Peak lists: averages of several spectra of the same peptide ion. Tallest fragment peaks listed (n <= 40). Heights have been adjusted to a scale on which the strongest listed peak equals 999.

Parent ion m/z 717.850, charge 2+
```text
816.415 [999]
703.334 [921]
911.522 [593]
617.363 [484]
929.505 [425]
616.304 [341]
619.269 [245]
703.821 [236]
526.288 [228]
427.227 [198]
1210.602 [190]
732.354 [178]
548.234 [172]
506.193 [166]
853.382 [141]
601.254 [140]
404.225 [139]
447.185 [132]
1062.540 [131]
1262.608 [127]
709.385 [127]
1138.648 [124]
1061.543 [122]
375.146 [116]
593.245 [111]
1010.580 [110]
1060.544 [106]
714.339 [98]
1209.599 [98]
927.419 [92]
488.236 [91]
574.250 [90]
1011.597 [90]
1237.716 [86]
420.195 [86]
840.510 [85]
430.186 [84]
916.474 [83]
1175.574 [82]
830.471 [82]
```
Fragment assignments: {"y3": 404.225, "y5": 616.304, "y6": 703.334, "y7": 816.415, "y8": 929.505, "y9": 1060.544, "y10": 1175.574, "y11": 1262.608, "b4": 375.146, "b5": 506.193, "b6": 619.269, "b7": 732.354, "b6-H2O": 601.254, "b7-H2O": 714.339, "int SDML": 447.185, "y9 isotope": 1061.543, "y9 2nd isotope": 1062.540}
Plausible peptides: {"ATSDMLISPDWAK": 0.99}
Molecular formula: C63H99N15O21S

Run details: The material is from Zea mays. Fragment ions were generated by CID.